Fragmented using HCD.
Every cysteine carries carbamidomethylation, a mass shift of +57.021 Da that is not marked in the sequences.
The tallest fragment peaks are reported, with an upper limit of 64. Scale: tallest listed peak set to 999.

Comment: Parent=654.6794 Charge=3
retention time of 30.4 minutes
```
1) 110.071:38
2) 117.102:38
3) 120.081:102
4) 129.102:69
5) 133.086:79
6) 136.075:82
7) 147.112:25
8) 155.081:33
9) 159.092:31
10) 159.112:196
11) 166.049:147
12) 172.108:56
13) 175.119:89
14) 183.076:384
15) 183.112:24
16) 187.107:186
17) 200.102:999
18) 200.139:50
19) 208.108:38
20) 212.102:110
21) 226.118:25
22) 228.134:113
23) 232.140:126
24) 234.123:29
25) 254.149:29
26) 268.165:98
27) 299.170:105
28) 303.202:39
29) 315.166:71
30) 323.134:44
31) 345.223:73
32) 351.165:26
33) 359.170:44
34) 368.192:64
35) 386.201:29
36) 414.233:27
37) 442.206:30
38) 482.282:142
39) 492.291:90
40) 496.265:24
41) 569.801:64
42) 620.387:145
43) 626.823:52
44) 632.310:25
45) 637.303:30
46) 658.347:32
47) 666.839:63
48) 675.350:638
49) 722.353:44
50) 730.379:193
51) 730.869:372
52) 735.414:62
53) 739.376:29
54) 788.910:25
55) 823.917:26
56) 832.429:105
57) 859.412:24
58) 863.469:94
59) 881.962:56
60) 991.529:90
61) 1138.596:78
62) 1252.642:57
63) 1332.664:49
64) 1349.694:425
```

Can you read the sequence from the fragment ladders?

With m/z 654.6794 and charge 3+, the precursor has a neutral mass of 1961.016 Da.

The y series is read from the C-terminus and starts from water plus a proton (19.018):
y1 175.119: +156.101 = R
y2 232.140: +57.021 = G
y3 345.223: +113.083 = L/I
y4 492.291: +147.068 = F
y5 620.387: +128.096 = K
y6 735.414: +115.027 = D
y7 863.469: +128.055 = Q
y8 991.529: +128.060 = Q
y9 1138.596: +147.067 = F
y10 1252.642: +114.046 = N
y11 1349.694: +97.052 = P
Subtracting the last y ion from MH+: 612.33 = a gap, left open

Take a proton (1.007) as the start and read the b series from the N-terminus:
b2 200.102: +199.095 = a gap that fits A + Q (order open)
b3 299.170: +99.068 = V
b4 386.201: +87.031 = S

b 386.201 plus y 1349.694 differs from the neutral mass plus two protons by 227.14 = a gap that fits A + R, or L/I + N, or Q + V (order open)

What the steps support is <199.095>VS<227.14>PNFQQDKFLGR; they leave the rest open. Leu and Ile weigh the same, so both are written L.

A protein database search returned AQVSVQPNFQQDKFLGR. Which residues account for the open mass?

199.095 = AQ (calculated 199.096)
227.14 = VQ (calculated 227.127)
Peptide mass: 1961.012 Da (calculated).

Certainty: 99%
Fragment matches: 175.119 = y1, 232.140 = y2, 345.223 = y3, 492.291 = y4, 620.387 = y5, 735.414 = y6, 863.469 = y7, 991.529 = y8, 496.265 = y8++, 1138.596 = y9, 569.801 = y9++, 1252.642 = y10, 626.823 = y10++, 1349.694 = y11, 675.350 = y11++, 739.376 = y12++, 788.910 = y13++, 832.429 = y14++, 881.962 = y15++, 200.102 = b2, 299.170 = b3, 386.201 = b4, 1332.664 = y11-NH3, 666.839 = y11-NH3++, 730.379 = y12-H2O++, 730.869 = y12-NH3++, 823.917 = y14-NH3++, 183.076 = b2-NH3, 368.192 = b4-H2O, 172.108 = a2, 159.112 = internal-VS-CO, 187.107 = internal-VS, 200.139 = internal-QV-CO, 212.102 = internal-PN, 226.118 = internal-QP, 228.134 = internal-QV, 315.166 = internal-QVS, 359.170 = internal-PNF, 414.233 = internal-QVSV, 120.081 = immonium F